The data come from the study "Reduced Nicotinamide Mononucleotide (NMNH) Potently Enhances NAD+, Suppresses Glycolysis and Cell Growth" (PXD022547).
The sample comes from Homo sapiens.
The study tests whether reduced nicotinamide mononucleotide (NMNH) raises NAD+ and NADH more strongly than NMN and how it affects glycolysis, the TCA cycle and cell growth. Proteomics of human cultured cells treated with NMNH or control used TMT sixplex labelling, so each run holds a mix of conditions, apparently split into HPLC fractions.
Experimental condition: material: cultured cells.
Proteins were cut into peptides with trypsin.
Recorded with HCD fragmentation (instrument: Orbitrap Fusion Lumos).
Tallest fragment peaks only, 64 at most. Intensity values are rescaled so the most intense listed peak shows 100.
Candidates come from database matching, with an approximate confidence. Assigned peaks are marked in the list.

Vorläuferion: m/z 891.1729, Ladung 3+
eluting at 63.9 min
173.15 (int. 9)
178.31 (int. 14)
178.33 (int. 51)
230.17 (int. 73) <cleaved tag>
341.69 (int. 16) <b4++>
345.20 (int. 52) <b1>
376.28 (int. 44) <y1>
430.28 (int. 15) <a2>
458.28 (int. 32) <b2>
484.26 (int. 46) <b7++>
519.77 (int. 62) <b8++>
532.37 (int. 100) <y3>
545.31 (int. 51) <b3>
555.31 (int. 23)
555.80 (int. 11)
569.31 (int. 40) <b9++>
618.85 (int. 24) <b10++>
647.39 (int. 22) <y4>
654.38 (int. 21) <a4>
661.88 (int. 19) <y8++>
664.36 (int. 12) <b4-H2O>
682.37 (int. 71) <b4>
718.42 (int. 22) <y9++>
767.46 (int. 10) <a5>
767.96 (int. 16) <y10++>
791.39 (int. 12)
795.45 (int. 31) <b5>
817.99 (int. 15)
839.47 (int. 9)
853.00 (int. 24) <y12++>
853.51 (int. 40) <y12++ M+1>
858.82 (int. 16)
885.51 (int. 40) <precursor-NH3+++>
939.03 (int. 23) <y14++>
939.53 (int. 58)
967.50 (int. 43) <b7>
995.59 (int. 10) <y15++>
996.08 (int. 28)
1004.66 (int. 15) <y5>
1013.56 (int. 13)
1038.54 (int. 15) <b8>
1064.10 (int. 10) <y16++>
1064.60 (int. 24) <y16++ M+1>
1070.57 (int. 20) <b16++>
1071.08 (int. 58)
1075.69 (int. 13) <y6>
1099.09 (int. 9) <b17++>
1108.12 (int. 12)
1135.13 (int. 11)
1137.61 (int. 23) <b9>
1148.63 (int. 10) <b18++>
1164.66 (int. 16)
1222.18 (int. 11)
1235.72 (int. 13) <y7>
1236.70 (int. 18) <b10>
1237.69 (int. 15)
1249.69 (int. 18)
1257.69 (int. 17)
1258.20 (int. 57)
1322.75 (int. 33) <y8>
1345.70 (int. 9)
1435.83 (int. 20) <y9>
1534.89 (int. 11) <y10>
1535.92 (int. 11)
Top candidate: [+229.1629]-DLSHIGDAVVISC[+57.0215]AK[+229.1629]DGVK[+229.1629]
Reliability: 0.99
Alternatives: none close
Modified residues: a TMT 6/10/11-plex tag on the N-terminus, carbamidomethylation on C13, a TMT 6/10/11-plex tag on K15 and a TMT 6/10/11-plex tag on K19
Elemental formula: C108[13C]12H202N27[15N]3O35S
Mass error: -0.5 ppm
Explained intensity: 71%
Backbone bonds with an ion: 17 of 18
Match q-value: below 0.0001
Protein's organism: Homo sapiens
Order not shown by the fragments: G6-D7